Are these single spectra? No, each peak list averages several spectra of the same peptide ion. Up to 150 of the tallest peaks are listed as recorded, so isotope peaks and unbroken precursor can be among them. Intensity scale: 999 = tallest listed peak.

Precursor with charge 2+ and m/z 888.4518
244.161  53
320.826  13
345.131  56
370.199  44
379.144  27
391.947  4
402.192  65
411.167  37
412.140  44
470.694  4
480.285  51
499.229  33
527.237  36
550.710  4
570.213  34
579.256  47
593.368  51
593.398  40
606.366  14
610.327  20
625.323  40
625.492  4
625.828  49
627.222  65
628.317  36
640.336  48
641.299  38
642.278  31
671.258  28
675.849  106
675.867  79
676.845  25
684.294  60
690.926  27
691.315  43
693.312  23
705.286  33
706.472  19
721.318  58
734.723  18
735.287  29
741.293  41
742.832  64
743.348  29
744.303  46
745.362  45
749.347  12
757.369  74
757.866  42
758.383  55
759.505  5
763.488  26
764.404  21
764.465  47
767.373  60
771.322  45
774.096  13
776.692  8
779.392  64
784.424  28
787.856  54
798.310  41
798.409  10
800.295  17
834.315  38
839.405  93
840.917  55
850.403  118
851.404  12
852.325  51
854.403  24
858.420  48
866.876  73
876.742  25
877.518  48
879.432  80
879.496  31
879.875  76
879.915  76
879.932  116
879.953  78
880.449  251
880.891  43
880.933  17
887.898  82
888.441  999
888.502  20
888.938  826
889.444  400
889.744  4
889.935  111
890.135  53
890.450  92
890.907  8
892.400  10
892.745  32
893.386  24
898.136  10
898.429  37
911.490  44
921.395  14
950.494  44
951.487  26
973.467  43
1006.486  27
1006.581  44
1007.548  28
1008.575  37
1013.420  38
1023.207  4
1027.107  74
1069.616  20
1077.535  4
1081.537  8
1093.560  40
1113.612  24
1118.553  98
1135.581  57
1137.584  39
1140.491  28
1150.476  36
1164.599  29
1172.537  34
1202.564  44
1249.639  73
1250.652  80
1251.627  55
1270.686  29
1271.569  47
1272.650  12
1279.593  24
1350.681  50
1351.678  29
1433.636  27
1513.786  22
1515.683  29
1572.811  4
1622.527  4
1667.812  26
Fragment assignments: 244.16 [y2 +PK] | 480.29 [y4 +HV] | 593.37 [y5 +L] | 706.47 [y6 +L] | 763.49 [y7 +G] | 877.52 [y8 +N] | 1006.58 [y9 +E] | 1135.58 [y10 +E] | 1249.64 [y11 +N] | 625.32 [y11(2+)] | 1350.68 [y12 +T] | 675.85 [y12(2+)] | 1513.79 [y13 +Y] | 757.37 [y13(2+)] | 527.24 [b4] | 641.30 [b5 +N] | 1013.42 [b8 +EEN] | 1433.64 [b12] | 1118.55 [y10-17] | 1279.59 [b11-17] | 1515.68 [b13-17] | 758.38 [b13-17(2+)] | 879.43 [precursor-18(2+)] | 879.93 [precursor-17(2+)] | 888.44 [precursor(2+)] | 345.13 [int(TNE)] | 625.83 [y11(2+) M+1] | 757.87 [y13(2+) M+1] | 888.94 [precursor(2+) M+1] | 889.44 [precursor(2+) M+2] | 889.94 [precursor(2+) M+3] | 1250.65 [y11 M+1] | 1351.68 [y12 M+1]
Putative peptide: VYYTNEENGLLHVPK
Conf.: 99%
Not ruled out: none in contention
PTMs: none; Elemental formula: C81H122N20O25; Matched intensity: 49%; Backbone bonds with an ion: 12 of 14

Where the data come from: Sample from Zea mays. Fragmentation was done with CID.